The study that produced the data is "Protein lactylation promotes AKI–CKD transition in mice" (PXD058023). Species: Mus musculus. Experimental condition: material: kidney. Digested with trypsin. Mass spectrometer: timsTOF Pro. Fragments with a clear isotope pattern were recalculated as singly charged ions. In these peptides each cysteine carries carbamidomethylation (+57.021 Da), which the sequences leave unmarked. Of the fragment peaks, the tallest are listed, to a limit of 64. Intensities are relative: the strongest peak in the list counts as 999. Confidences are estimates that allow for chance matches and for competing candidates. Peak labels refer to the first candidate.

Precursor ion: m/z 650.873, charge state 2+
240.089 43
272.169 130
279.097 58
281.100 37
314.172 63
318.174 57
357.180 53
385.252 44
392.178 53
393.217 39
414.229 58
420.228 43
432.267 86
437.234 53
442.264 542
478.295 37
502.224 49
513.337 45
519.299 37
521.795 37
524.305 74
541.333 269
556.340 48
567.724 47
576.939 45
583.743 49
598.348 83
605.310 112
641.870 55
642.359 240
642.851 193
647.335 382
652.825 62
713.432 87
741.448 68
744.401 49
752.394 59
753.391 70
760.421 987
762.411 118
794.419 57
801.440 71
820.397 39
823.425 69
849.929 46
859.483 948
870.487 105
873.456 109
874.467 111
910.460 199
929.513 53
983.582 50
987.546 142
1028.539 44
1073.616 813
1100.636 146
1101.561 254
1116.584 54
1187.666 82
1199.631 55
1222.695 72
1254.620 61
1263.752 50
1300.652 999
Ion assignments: 318.174 y3 +NGK, 647.335 y6 +SEL, 760.421 y7 +I, 859.483 y8 +V, 1073.616 y9 +K[+86.0368], 1187.666 y10 +N, 442.264 b3 +LNK[+86.0368], 541.333 b4 +V, 741.448 b6 +IS, 870.487 b7 +E, 983.582 b8 +L, 414.229 y4-NH3, 524.305 b4-NH3, 513.337 a4, 641.870 precursor-H2O^2+, 642.359 precursor-NH3^2+
Proposed sequence: LNK[+86.0368]VISELNGK (confidence 90%)
Formula: C57H101N15O19; Monoisotopic mass: 1299.7398 Da; Intensity explained: 51%; Cleavages seen: 8 of 10; Observed mass: 1299.731 Da